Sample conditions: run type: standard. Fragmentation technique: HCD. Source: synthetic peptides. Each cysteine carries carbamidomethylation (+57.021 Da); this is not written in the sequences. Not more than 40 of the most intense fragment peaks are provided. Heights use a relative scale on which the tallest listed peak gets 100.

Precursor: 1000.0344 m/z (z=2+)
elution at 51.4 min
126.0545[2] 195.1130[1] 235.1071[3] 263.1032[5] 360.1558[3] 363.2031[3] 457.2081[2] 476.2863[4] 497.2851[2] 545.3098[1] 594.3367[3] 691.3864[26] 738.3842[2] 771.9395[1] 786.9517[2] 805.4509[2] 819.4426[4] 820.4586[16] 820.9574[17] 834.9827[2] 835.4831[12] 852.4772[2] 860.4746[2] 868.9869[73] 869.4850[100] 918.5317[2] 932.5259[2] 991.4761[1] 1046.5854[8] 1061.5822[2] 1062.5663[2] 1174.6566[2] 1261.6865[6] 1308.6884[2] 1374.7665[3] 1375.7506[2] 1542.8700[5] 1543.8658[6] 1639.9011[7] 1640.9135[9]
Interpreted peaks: {"497.2851": "y4", "594.3367": "y5 +P", "691.3864": "y6 +P", "819.4426": "y7 +Q", "932.5259": "y8 +L", "1061.5822": "y9 +E", "1174.6566": "y10 +L", "1261.6865": "y11 +S", "1374.7665": "y12 +L", "1542.8700": "y14 +PA", "771.9395": "y14++", "1639.9011": "y15 +P", "820.4586": "y15++", "868.9869": "y16++ +P", "263.1032": "b2 +DF", "360.1558": "b3 +P", "457.2081": "b4 +P", "738.3842": "b7 +PAL", "1308.6884": "b12", "860.4746": "y16-NH3++", "235.1071": "a2", "195.1130": "int(PP)", "363.2031": "int(PPPA)", "476.2863": "int(PPPAL)", "820.9574": "y15++ isotope", "869.4850": "y16++ isotope", "1543.8658": "y14 isotope", "1640.9135": "y15 isotope"}
What it could be:
1. DFPPPALSLELQPPPPQR, 99%
Matched intensity: 89%; Bond coverage: 12 of 17; Measured neutral mass: 1998.054 Da; Residues the ladder does not order: D1-F2, P5-A6, P15-R18